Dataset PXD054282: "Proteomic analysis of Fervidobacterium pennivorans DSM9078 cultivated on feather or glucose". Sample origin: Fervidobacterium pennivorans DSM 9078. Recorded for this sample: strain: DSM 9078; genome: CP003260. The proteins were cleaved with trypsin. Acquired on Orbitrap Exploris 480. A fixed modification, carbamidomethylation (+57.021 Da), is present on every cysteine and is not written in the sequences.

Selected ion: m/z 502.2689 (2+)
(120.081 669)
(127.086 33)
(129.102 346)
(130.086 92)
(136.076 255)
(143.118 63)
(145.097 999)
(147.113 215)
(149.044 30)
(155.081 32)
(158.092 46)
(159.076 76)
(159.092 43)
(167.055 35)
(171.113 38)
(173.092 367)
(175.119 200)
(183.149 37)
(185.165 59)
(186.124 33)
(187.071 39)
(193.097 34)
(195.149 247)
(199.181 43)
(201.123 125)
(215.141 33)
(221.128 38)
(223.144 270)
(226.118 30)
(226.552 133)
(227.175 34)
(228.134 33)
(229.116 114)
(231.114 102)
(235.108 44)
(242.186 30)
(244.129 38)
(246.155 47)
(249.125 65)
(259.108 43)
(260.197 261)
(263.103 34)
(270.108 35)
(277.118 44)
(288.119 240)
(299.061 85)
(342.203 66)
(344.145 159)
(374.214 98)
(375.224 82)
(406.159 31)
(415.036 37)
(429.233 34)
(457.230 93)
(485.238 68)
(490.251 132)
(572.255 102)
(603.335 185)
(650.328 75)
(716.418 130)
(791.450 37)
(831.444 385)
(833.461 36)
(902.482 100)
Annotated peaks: 129.102 y1-H2O | 130.086 y1-NH3 | 145.097 a2 | 147.113 y1 | 155.081 b2-H2O | 159.076 int AD-CO | 173.092 b2 | 187.071 int AD | 199.181 int LL-CO | 201.123 int DL-CO | 227.175 int LL | 229.116 int DL | 242.186 y2-H2O | 260.197 y2 | 270.108 b3-H2O | 288.119 b3 | 342.203 int DLL | 344.145 int LDD | 375.224 y3 | 457.230 int DLLD | 490.251 y4 | 603.335 y5 | 716.418 y6 | 831.444 y7 | 902.482 y8
Proposed peptide: TADLLDDIK
Chance of being right: 99%
Formula: C43H74N10O17
Monoisotopic mass: 1002.5233 Da
Bond coverage: 8 of 8
Protein: DNA-directed RNA polymerase subunit beta' (rpoC, H9UF08)
Taxon: Fervidobacterium pennivorans